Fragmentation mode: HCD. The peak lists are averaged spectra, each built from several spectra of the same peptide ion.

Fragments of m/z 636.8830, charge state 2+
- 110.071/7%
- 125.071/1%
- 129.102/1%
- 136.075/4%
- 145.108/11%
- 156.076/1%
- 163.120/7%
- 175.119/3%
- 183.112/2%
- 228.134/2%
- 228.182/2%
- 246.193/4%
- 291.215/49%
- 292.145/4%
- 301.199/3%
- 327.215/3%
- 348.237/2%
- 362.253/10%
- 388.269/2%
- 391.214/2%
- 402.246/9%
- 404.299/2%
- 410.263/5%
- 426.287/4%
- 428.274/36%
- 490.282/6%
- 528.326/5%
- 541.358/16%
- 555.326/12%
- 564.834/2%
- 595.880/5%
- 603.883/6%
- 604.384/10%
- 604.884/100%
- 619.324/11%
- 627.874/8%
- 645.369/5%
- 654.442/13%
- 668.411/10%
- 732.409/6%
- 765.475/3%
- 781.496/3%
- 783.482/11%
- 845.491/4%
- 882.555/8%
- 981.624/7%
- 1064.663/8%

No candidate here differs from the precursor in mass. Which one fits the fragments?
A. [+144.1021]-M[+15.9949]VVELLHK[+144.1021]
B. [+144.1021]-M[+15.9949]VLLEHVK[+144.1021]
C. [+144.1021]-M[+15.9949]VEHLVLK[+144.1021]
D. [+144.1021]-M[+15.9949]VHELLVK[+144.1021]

A, [+144.1021]-M[+15.9949]VVELLHK[+144.1021]. The b and y ions that match come to 13 for A, 5 for B, 6 for C and 5 for D.

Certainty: 99%
Ions assigned: 110.07 = imm. H; 145.11 = intact tag; 291.22 = y1; 292.15 = b1; 327.22 = b2-CH4SO; 391.21 = b2; 410.26 = y2-H2O; 426.29 = b3-CH4SO; 428.27 = y2; 490.28 = b3; 541.36 = y3; 555.33 = b4-CH4SO; 604.88 = precursor-CH4SO^2; 619.32 = b4; 627.87 = precursor-H2O^2; 654.44 = y4; 668.41 = b5-CH4SO; 732.41 = b5; 765.48 = y5-H2O; 781.50 = b6-CH4SO; 783.48 = y5; 845.49 = b6; 882.56 = y6; 981.62 = y7